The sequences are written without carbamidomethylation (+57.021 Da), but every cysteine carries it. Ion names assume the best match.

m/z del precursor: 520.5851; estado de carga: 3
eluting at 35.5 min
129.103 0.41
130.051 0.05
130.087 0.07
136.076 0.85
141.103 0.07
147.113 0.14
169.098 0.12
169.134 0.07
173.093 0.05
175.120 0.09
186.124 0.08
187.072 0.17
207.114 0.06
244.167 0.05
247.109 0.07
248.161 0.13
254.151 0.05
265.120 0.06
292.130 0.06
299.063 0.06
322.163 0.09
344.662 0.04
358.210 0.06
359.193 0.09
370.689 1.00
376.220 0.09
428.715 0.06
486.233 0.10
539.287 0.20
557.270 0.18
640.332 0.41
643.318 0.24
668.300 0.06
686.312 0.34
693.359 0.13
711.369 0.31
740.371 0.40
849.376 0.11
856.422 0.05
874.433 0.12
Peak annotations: 129.10 = y1-H2O | 130.09 = y1-NH3 | 136.08 = Imm-Y | 147.11 = y1 | 169.10 = b2-NH3 | 173.09 = int. AT | 186.12 = b2 | 187.07 = int. AD | 247.11 = int. TY-H2O | 248.16 = y2 | 265.12 = int. TY | 292.13 = int. YQ | 358.21 = y3-H2O | 359.19 = y3-NH3 | 376.22 = y3 | 428.72 = y7-H2O²⁺ | 486.23 = b6 | 539.29 = y4 | 557.27 = b7 | 640.33 = y5 | 668.30 = b8-H2O | 686.31 = b8 | 693.36 = y6-H2O | 711.37 = y6 | 849.38 = b9 | 856.42 = y7-H2O | 874.43 = y7
Best hit: GKADGGAEYATYQTK
Confidence: secure
Chemical formula: C67H102N18O25; Calculated monoisotopic mass: 1558.7264 Da; Precursor mass error: +4.6 ppm; Stretches of unproven order: G1-K2, A3-G6

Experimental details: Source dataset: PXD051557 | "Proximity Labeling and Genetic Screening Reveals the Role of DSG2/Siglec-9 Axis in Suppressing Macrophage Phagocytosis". The material is from Homo sapiens. The sample: strain: A375 melanoma cell line; material: cells; extract: streptavidin enrichment of biotinylated proteins. Proteins were cut into peptides with trypsin. Spectra from Q Exactive, fragmentation method HCD.